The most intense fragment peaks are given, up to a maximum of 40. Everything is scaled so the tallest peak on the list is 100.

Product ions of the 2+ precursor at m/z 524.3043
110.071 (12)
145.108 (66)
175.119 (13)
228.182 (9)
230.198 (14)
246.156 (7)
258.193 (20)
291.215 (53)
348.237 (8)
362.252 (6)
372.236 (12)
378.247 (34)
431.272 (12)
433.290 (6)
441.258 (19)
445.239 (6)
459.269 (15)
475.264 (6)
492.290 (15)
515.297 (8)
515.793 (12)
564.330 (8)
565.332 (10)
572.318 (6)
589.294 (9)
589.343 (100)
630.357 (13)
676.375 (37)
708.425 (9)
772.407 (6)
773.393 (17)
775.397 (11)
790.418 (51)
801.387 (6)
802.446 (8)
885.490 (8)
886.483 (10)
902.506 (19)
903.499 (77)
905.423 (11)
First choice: [+144.1021]-INSPNSK[+144.1021] 0.99
Chemical formula: C39[13C]6H78N12[15N]2O14; Calculated mass: 1046.5964 Da; Explained intensity: 65%; Cleavages seen: 6 of 6; From protein: Trifunctional enzyme subunit alpha, mitochondrial (Hadha, Q8BMS1); Order not fixed by the main ion series: none
Identified fragments:
- 145.11: tag ion
- 230.20: a1
- 258.19: b1
- 291.22: y1
- 372.24: b2
- 378.25: y2
- 431.27: a3
- 441.26: b3-H2O
- 459.27: b3
- 475.26: y3-NH3
- 492.29: y3
- 515.30: precursor-H2O²⁺
- 515.79: precursor-NH3²⁺
- 572.32: y4-NH3
- 589.34: y4
- 676.38: y5
- 772.41: y6-H2O
- 773.39: y6-NH3
- 790.42: y6

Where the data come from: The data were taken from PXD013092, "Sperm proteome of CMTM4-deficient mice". Organism: Mus musculus. Sample details: material: sperm; itraq mix: Cmtm4 knockout and wild type. Proteolysis: trypsin. Data were collected on Q Exactive.